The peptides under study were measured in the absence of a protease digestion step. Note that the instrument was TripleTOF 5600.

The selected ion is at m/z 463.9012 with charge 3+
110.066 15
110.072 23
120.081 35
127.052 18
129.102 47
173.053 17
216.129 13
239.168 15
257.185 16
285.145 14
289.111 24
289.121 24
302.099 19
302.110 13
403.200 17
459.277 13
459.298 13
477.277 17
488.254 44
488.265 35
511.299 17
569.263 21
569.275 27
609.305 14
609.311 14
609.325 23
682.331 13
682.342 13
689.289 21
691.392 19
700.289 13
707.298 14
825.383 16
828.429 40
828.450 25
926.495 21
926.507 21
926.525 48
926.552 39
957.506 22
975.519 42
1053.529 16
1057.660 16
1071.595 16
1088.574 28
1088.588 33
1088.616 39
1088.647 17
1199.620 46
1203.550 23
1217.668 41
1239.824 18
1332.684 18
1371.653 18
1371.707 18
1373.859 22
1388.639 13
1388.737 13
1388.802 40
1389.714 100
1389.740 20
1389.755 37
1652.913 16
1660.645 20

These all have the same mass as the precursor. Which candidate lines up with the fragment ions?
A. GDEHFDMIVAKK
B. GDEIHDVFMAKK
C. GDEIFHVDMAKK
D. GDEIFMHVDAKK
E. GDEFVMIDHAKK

C.

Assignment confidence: near certain
Fragment ions:
H immonium 110.072
F immonium 120.081
y1-H2O 129.102
b2 173.053
b3 302.099
y4-H2O 459.277
y4 477.277
y8^2 488.254
y10^2 609.325
y6 691.392
y7 828.450
y8-H2O 957.506
y8 975.519
y9-NH3 1071.595
y9 1088.588
y10-H2O 1199.620
y10 1217.668
y11 1332.684